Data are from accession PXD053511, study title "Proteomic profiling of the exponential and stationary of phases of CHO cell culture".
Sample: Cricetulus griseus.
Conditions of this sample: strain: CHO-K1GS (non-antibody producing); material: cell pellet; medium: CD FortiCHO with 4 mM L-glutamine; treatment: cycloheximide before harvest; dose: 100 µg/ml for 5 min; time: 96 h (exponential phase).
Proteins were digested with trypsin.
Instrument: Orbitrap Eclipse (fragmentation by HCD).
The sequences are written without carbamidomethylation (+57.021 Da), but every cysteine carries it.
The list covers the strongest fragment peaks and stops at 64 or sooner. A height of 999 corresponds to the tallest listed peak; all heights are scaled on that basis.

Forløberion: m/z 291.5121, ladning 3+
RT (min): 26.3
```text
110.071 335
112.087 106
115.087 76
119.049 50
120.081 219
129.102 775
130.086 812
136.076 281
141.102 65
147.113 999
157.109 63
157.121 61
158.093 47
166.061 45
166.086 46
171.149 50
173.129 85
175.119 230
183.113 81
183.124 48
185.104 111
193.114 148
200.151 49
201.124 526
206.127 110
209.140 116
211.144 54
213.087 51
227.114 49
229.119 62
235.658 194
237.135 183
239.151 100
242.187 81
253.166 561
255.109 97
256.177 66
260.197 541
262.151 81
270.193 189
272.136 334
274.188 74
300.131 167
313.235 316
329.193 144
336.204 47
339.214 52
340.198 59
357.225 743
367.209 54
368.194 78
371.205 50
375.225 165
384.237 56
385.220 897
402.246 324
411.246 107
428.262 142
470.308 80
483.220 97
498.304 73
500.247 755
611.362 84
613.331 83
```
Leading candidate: IRDIDLK (good, 95%)
Calculated mass: 871.5127 Da
Bond coverage: 5 of 6
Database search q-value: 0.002
Observed mass: 871.514 Da
Stretches of unproven order: I1-R2
Marked peaks:
```text
110.071 335 "none"
112.087 106 "imm. R-NH3"
115.087 76 "none"
119.049 50 "none"
120.081 219 "none"
129.102 775 "y1-H2O"
130.086 812 "y1-NH3"
136.076 281 "none"
141.102 65 "none"
147.113 999 "y1"
157.109 63 "none"
157.121 61 "none"
158.093 47 "none"
166.061 45 "none"
166.086 46 "none"
171.149 50 "none"
173.129 85 "none"
175.119 230 "none"
183.113 81 "none"
183.124 48 "none"
185.104 111 "none"
193.114 148 "b3²⁺"
200.151 49 "none"
201.124 526 "int DI-CO"
206.127 110 "none"
209.140 116 "none"
211.144 54 "none"
213.087 51 "none"
227.114 49 "none"
229.119 62 "int DI"
235.658 194 "none"
237.135 183 "none"
239.151 100 "none"
242.187 81 "y2-H2O"
253.166 561 "b2-NH3"
255.109 97 "none"
256.177 66 "none"
260.197 541 "y2"
262.151 81 "none"
270.193 189 "b2"
272.136 334 "int RD"
274.188 74 "none"
300.131 167 "none"
313.235 316 "none"
329.193 144 "none"
336.204 47 "none"
339.214 52 "none"
340.198 59 "none"
357.225 743 "a3"
367.209 54 "b3-H2O"
368.194 78 "b3-NH3"
371.205 50 "none"
375.225 165 "y3"
384.237 56 "none"
385.220 897 "b3"
402.246 324 "none"
411.246 107 "none"
428.262 142 "none"
470.308 80 "a4"
483.220 97 "none"
498.304 73 "b4"
500.247 755 "int RDID"
611.362 84 "none"
613.331 83 "b5"
```